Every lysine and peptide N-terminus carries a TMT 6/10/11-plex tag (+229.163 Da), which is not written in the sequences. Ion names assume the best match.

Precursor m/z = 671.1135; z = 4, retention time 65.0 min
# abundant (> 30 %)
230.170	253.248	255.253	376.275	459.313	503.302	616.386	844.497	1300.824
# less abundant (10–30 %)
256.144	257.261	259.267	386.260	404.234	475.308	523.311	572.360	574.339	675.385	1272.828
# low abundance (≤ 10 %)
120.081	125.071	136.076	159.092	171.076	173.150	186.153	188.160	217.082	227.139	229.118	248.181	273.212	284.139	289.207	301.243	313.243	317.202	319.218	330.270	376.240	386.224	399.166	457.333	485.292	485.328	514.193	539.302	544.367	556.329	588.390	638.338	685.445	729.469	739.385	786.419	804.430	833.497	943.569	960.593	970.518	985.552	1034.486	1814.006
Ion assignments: 159.092 (immonium W); 230.170 (tag ion); 289.207 (a1); 317.202 (b1); 376.240 (a2); 376.275 (y1); 386.224 (b2-H2O); 399.166 (internal-PWD); 404.234 (b2); 459.313 (y2-CH4SO); 475.308 (a3); 485.292 (b3-H2O); 503.302 (b3); 514.193 (internal-PWDD); 523.311 (y2); 572.360 (internal-DVK); 574.339 (y3-CH4SO); 588.390 (a4); 616.386 (b4); 638.338 (y3); 675.385 (y4-CH4SO); 685.445 (internal-LDVK); 729.469 (b5); 739.385 (y4); 804.430 (y5-CH4SO); 844.497 (b6); 943.569 (b7); 1034.486 (y7-CH4SO); 1272.828 (a8); 1300.824 (b8); 1814.006 (b12)
Peptide call: SSVLLDVKPWDDETDM(ox)K (0.99)
PTMs: oxidation on M16; Calculated mass: 2680.4238 Da; Explained intensity: 66%; Bond coverage: 13 of 16; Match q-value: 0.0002; Order not fixed by the main ion series: P9-D12

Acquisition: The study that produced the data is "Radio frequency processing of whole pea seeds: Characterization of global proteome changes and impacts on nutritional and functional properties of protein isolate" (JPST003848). This one is from Lathyrus oleraceus subsp. oleraceus. Experimental condition: material: seed protein isolate. The proteins were cleaved with trypsin. Instrument used: Q Exactive.